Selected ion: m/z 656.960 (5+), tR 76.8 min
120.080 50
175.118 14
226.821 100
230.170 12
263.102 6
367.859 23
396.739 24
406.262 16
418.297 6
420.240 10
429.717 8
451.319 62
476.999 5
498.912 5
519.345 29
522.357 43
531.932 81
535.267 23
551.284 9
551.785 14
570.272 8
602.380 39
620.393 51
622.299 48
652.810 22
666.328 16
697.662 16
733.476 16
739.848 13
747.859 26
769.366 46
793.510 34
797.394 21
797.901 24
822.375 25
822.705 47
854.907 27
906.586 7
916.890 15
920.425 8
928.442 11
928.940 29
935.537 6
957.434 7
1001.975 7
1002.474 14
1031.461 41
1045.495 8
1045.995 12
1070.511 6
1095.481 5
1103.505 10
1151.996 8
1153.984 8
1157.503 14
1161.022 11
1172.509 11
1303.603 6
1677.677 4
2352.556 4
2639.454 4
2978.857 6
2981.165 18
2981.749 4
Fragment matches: 406.262: b1 | 451.319: y1 | 519.345: b2 | 522.357: y2 | 602.380: b3-H2O | 620.393: b3 | 733.476: b4 | 793.510: y5 | 906.586: y6 | 935.537: b6
Candidates, best first:
1. (+304.21)-TLTISDNGVGM(+15.99)TRDEVIDHLGTIAK(+304.21) (90%)
Elemental formula: C128[13C]14H240N34[15N]4O47S
Matched intensity: 23%
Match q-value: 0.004

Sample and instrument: Enzyme: trypsin. Mass spectrometer: Orbitrap Fusion Lumos.